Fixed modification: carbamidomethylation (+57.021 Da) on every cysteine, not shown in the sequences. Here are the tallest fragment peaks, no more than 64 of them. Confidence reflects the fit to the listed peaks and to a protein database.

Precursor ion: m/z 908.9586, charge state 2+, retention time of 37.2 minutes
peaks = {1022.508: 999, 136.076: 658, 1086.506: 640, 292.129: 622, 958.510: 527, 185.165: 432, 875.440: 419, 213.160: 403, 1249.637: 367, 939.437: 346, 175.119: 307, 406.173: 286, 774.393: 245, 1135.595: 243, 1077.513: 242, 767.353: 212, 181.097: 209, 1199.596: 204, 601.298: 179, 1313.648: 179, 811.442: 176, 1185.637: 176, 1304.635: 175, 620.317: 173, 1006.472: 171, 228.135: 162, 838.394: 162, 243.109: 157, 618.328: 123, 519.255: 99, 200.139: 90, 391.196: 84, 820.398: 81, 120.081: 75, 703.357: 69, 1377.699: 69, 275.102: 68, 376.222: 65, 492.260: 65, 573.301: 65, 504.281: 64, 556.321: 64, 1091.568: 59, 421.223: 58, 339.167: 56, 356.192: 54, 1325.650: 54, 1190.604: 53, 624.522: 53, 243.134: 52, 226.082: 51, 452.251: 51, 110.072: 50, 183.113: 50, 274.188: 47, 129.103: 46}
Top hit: LVYQNIFTAM[+15.9949]QAM[+15.9949]VR
Confidence in the match: confident
Error: +0.8 ppm
Bond coverage: 13 of 14
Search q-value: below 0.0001
Organism: Mus musculus
Neutral mass: 1815.903 Da
Stretches of unproven order: L1-V2
Marked peaks:
y9-CH4SO	1022.508
immonium Y	136.076
y9	1086.506
int(YQ)	292.129
a2	185.165
y8-CH4SO	875.440
b2	213.160
y11-CH4SO	1249.637
y8	939.437
y1	175.119
int(YQN)	406.173
y7-CH4SO	774.393
y10-CH4SO	1135.595
y6	767.353
y10	1199.596
b5-NH3	601.298
y11	1313.648
y5	620.317
int(NI)	228.135
y7	838.394
int(QN)	243.109
b5	618.328
int(YQNI)	519.255
int(NI-CO)	200.139
int(VYQ)	391.196
immonium F	120.081
y6-CH4SO	703.357
y12-CH4SO	1377.699
b3	376.222
y4	492.260
b4	504.281
y5-CH4SO	556.321
y3	421.223
int(QNI)	356.192
b11	1325.650
y2	274.188

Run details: Organism: Mus musculus. Sample details: strain: NIH3T3; material: cell lysate; extract: biotinylated 20(S)-hydroxycholesterol probe pulldown. Enzyme used for proteolysis: trypsin. For these spectra the fragmentation method was HCD.